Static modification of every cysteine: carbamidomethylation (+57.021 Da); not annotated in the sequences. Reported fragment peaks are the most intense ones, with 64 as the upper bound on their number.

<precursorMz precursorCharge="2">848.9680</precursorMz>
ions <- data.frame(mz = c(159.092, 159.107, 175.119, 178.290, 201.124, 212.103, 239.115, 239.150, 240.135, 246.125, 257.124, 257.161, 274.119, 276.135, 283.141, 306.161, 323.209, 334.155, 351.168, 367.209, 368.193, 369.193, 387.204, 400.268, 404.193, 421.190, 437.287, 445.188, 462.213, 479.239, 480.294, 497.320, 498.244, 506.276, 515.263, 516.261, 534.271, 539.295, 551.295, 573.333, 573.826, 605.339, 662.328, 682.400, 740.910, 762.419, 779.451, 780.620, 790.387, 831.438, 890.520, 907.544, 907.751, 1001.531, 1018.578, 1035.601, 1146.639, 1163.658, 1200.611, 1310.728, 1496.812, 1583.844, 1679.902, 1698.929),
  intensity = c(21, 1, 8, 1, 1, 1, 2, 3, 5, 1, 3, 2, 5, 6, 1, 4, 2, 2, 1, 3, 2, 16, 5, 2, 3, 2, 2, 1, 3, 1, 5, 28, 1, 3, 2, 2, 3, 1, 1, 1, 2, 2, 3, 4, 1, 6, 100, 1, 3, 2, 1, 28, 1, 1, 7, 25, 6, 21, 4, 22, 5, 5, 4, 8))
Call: LSWFQQKPGQPPKR - 99%
Calculated monoisotopic mass: 1695.9209 Da | Precursor error: +0.3 ppm | Explained intensity: 88% | Bond coverage: 11 of 13 | Residues whose order the peaks leave open: G9-Q10, P12-K13
Marked peaks: 779.451 -> y7; 497.320 -> y4; 907.544 -> y8; 1035.601 -> y9; 1310.728 -> y11; 1163.658 -> y10; 159.092 -> immonium W; 369.193 -> b3-H2O; 175.119 -> y1; 1018.578 -> y9-NH3; 1146.639 -> y10-NH3; 762.419 -> y7-NH3; 276.135 -> int(FQ); 1496.812 -> y12; 1583.844 -> y13; 274.119 -> int(SW); 387.204 -> b3; 480.294 -> y4-NH3; 682.400 -> y6; 306.161 -> int(WF-CO); 1200.611 -> b10; 534.271 -> b4; 404.193 -> int(FQQ); 506.276 -> a4; 462.213 -> int(WFQ); 257.124 -> int(QQ); 662.328 -> b5; 790.387 -> b6; 323.209 -> int(PPK); 573.826 -> y10-NH3^2; 334.155 -> int(WF); 516.261 -> b4-H2O; 257.161 -> int(QK); 400.268 -> y3; 605.339 -> int(PGQPPK); 283.141 -> int(PGQ); 201.124 -> b2; 246.125 -> int(SW-CO); 890.520 -> y8-NH3

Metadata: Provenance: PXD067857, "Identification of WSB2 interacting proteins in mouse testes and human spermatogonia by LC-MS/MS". Organisms in this study: Homo sapiens and Mus musculus. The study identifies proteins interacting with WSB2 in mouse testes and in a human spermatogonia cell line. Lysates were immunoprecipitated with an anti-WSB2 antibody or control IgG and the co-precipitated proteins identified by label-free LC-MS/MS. The sample: material: spermatogonia cell line lysate; treatment: anti-WSB2 pull-down. Digestion protease: trypsin. Instrument | Orbitrap Fusion Lumos. Fragment peaks have been charge-reduced to 1+ wherever their charge could be determined.